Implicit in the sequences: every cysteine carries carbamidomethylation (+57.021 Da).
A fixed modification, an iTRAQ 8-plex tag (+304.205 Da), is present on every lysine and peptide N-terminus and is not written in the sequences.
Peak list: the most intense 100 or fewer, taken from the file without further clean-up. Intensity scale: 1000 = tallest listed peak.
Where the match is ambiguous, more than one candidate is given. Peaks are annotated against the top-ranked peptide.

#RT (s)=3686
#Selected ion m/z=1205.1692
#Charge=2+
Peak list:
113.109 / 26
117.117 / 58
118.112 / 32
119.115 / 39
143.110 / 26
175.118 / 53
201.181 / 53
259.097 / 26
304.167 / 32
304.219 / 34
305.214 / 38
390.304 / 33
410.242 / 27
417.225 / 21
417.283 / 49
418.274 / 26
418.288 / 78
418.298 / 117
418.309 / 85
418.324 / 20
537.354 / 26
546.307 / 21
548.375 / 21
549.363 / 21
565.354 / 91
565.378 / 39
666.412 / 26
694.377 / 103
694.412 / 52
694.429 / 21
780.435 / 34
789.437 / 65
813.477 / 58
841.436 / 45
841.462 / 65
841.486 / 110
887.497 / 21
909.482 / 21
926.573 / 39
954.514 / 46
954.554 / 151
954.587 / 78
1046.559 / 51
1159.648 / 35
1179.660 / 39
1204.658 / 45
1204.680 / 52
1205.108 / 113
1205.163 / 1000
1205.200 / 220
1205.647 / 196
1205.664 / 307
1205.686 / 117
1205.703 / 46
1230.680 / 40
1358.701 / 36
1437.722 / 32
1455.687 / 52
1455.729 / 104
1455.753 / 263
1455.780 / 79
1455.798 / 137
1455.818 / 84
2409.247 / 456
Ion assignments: y1 175.12, y2 304.17, y6 789.44, y11 1358.70, y12 1455.75, b1 418.30, b2 565.35, b3 694.41, b4 841.49, b5 954.55, b7 1179.66, y12-H2O 1437.72, a1 390.30, a3 666.41, a4 813.48, reporter 113.11, reporter 117.12, reporter 118.11, reporter 119.12
Sequence: LFEFLPQAIQEQLMLER
Chance of being right: 0.99
Next best: none
Modified residues: only the fixed ones | Chemical formula: C104[13C]7H177N26[15N]O30S | Precursor error: +6.6 ppm | Matched intensity: 24% | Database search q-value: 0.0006 | Source protein: Pyrophosphate--fructose 6-phosphate 1-phosphotransferase subunit beta (PFP-BETA, A0A445DJS6)

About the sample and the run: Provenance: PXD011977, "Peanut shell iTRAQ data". Sample: Arachis hypogaea. Sample conditions: run type: fraction series; material: shell; extract: high-pH reversed-phase peptide fraction; itraq channels: mixed treatment conditions. Peptides were produced with trypsin as the protease. Note that the instrument was TripleTOF 5600.